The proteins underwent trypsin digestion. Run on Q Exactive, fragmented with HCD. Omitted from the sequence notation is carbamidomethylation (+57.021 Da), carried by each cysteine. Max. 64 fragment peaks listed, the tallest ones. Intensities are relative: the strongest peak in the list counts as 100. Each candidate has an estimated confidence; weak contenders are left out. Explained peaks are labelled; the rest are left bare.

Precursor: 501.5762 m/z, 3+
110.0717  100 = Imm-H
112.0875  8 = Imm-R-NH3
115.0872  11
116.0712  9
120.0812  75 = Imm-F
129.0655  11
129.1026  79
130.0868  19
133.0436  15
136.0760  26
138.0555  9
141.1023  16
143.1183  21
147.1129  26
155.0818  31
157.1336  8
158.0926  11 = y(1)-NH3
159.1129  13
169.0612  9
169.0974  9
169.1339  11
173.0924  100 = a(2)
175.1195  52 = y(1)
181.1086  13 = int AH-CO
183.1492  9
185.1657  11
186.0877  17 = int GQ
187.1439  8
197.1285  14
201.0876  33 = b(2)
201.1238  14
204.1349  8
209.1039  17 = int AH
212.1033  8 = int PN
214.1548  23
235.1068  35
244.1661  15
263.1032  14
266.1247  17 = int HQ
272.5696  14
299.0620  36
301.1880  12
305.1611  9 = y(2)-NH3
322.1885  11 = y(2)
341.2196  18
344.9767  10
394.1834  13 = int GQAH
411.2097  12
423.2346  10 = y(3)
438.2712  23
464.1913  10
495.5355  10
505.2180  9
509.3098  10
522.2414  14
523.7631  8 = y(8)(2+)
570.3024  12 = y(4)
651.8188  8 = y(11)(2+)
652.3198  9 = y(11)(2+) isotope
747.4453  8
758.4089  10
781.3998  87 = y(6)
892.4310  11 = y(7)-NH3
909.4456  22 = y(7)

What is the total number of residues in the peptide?
It contains 13 residues.

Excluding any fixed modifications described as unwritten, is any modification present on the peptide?
No.

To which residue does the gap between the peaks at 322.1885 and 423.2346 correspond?
The residue matching the gap of 101.0461 is threonine (T), residue mass 101.0477.

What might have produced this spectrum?
AEGQAHQPNFTFR [99%]

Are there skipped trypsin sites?
Missed sites: 0.

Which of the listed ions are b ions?
b2.